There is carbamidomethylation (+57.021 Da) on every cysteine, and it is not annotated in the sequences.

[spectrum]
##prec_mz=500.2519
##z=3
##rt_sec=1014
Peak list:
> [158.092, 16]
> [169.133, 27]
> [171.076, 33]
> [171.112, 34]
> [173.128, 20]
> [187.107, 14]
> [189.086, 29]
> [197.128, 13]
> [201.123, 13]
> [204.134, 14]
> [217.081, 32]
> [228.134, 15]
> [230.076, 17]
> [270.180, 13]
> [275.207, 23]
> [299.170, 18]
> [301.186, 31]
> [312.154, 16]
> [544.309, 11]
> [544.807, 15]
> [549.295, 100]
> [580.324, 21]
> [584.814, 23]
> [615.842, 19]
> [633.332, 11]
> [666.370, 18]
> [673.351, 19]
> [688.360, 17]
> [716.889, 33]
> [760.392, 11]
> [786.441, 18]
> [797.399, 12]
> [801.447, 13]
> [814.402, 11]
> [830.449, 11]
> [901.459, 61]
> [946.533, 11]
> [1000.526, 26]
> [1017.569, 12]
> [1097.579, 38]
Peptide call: TDNAPVDLEKDGPK - confident
Formula: C63H103N17O25
Theoretical neutral mass: 1497.7311 Da
Precursor error: +1.8 ppm
Share of listed intensity explained: 52%
Backbone bonds with an ion: 9 of 13
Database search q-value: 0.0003
Precursor neutral mass: 1497.734 Da
Annotated peaks: 549.295: y10++, 901.459: y8, 1097.579: y10, 217.081: b2, 301.186: y3, 189.086: a2, 169.133: internal PV-CO, 1000.526: y9, 584.814: y11++, 673.351: y6, 786.441: y7, 230.076: internal DN, 312.154: internal PVD, 197.128: internal PV, 544.309: y5

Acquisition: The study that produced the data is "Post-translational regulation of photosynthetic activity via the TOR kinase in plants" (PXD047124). Derived from Nicotiana benthamiana. For digestion, trypsin was used. MS2 spectra: HCD, acquired on Q Exactive.